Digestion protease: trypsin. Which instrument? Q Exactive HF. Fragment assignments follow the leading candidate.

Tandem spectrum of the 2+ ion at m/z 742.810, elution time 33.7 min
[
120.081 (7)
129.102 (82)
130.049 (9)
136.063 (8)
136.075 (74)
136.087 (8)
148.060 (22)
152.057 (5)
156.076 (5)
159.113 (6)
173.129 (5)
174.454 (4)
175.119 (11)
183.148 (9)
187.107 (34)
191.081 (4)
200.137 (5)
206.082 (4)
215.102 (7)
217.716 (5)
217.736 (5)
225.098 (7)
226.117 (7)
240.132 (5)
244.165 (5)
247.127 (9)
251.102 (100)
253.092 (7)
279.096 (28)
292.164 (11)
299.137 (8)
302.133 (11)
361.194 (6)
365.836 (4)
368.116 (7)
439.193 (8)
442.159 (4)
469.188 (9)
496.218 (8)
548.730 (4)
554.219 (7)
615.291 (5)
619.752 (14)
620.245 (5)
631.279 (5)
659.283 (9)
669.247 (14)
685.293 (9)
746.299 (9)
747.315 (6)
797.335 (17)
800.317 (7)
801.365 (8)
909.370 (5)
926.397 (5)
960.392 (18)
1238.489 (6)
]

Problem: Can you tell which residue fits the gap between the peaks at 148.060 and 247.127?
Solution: The two peaks differ by 99.067; this matches valine (V), residue mass 99.068.

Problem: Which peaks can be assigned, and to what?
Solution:
* 148.06 = y1 +E
* 247.13 = y2 +V
* 279.10 = b2 +DY
* 442.16 = b3 +Y
* 685.29 = b5 +KD
* 800.32 = b6 +D
* 469.19 = b7++ +H
* 1238.49 = b10 +SVD
* 619.75 = b10++
* 130.05 = y1-H2O
* 251.10 = a2
* 159.11 = int. SV-CO
* 187.11 = int. SV
* 215.10 = int. VD
* 225.10 = int. HS
* 253.09 = int. DH
* 292.16 = int. YK
* 302.13 = int. SVD
* 439.19 = int. DHSV
* 496.22 = int. KDDH
* 136.08 = imm Y

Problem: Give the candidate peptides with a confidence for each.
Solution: DYYKDDHSVDVE
Conf.: 99%

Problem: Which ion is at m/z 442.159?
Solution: That's b3 at m/z 442.159, in other words the first 3 residues (DYY), charge 1+.

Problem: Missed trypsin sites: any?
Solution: The number of missed sites is 1: after K4.